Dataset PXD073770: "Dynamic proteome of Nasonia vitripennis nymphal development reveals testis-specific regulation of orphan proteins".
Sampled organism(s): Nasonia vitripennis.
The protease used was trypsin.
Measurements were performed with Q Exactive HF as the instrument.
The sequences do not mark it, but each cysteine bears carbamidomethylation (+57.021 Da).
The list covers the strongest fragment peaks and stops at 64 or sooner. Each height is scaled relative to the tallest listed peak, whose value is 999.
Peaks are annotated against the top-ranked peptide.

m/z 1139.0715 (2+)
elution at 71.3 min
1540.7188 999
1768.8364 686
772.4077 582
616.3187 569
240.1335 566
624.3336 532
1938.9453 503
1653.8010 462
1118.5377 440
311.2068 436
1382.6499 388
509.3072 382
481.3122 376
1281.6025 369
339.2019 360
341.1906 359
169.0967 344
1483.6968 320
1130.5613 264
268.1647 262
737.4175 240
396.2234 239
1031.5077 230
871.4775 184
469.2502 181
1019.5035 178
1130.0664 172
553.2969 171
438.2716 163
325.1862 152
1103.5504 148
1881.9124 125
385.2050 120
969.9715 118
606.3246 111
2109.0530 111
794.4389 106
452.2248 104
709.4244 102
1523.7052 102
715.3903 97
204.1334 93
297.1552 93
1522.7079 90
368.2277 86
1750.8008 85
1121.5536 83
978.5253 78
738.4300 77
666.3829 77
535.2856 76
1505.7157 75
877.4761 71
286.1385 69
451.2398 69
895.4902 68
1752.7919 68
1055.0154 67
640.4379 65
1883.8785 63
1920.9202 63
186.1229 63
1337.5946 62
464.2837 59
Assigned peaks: 169.0967 [b2]; 186.1229 [y2-18]; 204.1334 [y2]; 240.1335 [b3]; 268.1647 [internal PAV]; 286.1385 [internal GID]; 311.2068 [a4]; 325.1862 [internal PAVG]; 339.2019 [b4]; 341.1906 [y3]; 368.2277 [a5]; 385.2050 [internal VGID]; 396.2234 [b5]; 438.2716 [internal PAVGI]; 451.2398 [y4-18]; 452.2248 [y4-17]; 469.2502 [y4]; 481.3122 [a6]; 509.3072 [b6]; 553.2969 [internal PAVGID]; 606.3246 [b7-18]; 616.3187 [y5]; 624.3336 [b7]; 709.4244 [a8]; 715.3903 [y6]; 737.4175 [b8]; 772.4077 [y7]; 794.4389 [b9]; 871.4775 [y8]; 877.4761 [b10-18]; 895.4902 [b10]; 969.9715 [y18^2]; 978.5253 [b11-18]; 1019.5035 [y19^2]; 1031.5077 [y9]; 1055.0154 [y20^2]; 1103.5504 [y21^2]; 1118.5377 [y10]; 1130.0664 [p-18^2]; 1130.5613 [p-17^2]; 1281.6025 [y11]; 1382.6499 [y12]; 1483.6968 [y13]; 1505.7157 [b15]; 1522.7079 [y14-18]; 1523.7052 [y14-18+i]; 1540.7188 [y14]; 1653.8010 [y15]; 1768.8364 [y16]; 1881.9124 [y17]; 1920.9202 [y18-18]; 1938.9453 [y18]; 2109.0530 [y20]
Likeliest peptide: APAVGIDLGTTYSCVGVFQHGK
Assignment confidence: secure, 99%
Other contenders: n/a
Modifications: only the fixed ones | Elemental formula: C101H157N27O31S | Theoretical neutral mass: 2276.1260 Da | Cleavages seen: 20 of 21 | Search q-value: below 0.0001 | Source protein: Heat shock 70 kDa protein cognate 4 (100114493, A0A7M6UWG2) | Precursor neutral mass: 2276.128 Da